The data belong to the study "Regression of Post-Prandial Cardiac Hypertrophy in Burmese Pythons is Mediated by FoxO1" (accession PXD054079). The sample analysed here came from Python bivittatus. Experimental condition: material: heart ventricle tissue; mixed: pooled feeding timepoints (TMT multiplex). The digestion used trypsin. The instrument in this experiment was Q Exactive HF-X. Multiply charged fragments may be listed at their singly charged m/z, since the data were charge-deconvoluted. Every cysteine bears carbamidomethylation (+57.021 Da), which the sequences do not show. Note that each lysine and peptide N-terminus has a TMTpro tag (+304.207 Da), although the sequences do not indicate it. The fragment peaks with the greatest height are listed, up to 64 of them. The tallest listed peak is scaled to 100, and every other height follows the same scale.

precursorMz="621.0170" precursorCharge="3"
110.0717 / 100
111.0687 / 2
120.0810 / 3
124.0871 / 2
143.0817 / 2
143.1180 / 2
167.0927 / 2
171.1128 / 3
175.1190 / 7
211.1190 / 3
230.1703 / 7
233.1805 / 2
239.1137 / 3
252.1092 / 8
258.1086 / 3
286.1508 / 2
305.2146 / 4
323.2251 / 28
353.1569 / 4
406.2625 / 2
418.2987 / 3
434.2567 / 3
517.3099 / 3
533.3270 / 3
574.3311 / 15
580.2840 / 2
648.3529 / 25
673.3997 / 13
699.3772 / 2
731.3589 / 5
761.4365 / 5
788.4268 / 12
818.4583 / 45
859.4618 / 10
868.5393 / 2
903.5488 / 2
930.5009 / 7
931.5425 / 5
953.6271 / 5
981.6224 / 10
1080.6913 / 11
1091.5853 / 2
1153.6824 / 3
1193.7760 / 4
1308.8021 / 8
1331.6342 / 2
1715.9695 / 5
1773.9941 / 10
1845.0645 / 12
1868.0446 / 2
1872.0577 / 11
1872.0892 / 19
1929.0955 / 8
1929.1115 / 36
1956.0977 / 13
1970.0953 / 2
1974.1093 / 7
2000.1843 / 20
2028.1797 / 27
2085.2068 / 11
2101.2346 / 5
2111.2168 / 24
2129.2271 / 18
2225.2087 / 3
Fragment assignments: 175.1190 (y1) | 517.3099 (y4) | 574.3311 (y5) | 673.3997 (y6) | 788.4268 (y7) | 859.4618 (y8) | 930.5009 (y9) | 434.2567 (b1) | 533.3270 (b2) | 648.3529 (b3) | 761.4365 (b4) | 818.4583 (b5) | 931.5425 (b6) | 286.1508 (y2-17) | 406.2625 (a1) | 903.5488 (a6) | 258.1086 (AAD internal) | 305.2146 (tag ion)
Putative peptide: EVDIGLAADVGTLQR
Certainty: 99%
Mods: only the fixed ones | Elemental formula: C74[13C]7H138N20[15N]2O27 | Theoretical neutral mass: 1860.0277 Da | Explained intensity: 26% | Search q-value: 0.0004 | Source protein: Delta(3,5)-Delta(2,4)-dienoyl-CoA isomerase, mitochondrial (ECH1, A0A9F5J3F1) | Protein's organism: Python bivittatus | Precursor neutral mass: 1860.029 Da